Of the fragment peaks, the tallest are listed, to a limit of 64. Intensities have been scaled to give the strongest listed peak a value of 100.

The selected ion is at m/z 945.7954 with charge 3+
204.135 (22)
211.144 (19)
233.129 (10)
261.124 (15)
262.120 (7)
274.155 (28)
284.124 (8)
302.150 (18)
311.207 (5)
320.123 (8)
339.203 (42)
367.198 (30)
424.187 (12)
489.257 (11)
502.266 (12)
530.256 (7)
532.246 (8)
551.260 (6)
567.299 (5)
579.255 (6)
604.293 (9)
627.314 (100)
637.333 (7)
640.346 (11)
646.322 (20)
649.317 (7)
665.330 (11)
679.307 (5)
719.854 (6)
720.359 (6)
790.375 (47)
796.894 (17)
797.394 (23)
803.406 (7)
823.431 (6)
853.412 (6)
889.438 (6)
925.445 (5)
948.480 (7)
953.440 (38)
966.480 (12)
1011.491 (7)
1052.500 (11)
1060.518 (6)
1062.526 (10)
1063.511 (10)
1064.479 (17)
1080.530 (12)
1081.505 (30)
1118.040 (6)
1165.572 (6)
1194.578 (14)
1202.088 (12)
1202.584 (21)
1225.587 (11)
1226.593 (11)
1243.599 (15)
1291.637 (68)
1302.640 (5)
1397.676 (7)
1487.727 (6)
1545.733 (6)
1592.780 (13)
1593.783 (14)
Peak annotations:
204.135	y2
211.144	PL internal
233.129	YP-CO internal
261.124	YP internal
302.150	PGF internal
339.203	b4-H2O
367.198	y3
424.187	YYP internal
502.266	PLQY internal
530.256	y4
627.314	y5
640.346	PGFPLQ internal
646.322	y10++
649.317	b6
665.330	PLQYY internal
719.854	y11++
720.359	y11++ isotope
790.375	y6
796.894	y13++
797.394	y13++ isotope
853.412	b8
948.480	b9-H2O
953.440	y7
1062.526	b11-H2O
1064.479	y8-NH3
1080.530	b11
1081.505	y8
1194.578	y9
1225.587	b12-H2O
1226.593	b12-H2O isotope
1243.599	b12
1291.637	y10
1397.676	b14
1592.780	y13
1593.783	y13 isotope
Hits:
1. VGSIEYFGLGGYPGFPLQYYPYYGK, probability 99%
Mods: none; Elemental formula: C141H187N27O36; Calculated monoisotopic mass: 2834.3632 Da; Intensity explained: 74%; From protein: Sodium/potassium-transporting ATPase subunit beta (ATP1B1, G3MWR4); Position in protein: 224-248; Measured neutral mass: 2834.364 Da; Order not shown by the fragments: V1-Y6, F7-G8, L9-G11, P13-G14, G24-K25
Probably co-isolated: DGFNPADVEAGLYGQHLYVWDWQR, charge 3, m/z 946.11; its peaks: b3 320.123, y3 489.257, y7 1052.500, y8 1165.572, y9 1302.640, y11 1487.727

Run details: Sample: Bos taurus. Sample conditions: strain: German Holstein; material: kidney cortex and medulla; medium: total mixed ration, 15% crude protein. Proteolysis was carried out with trypsin. The mass spectrometer was Q Exactive HF.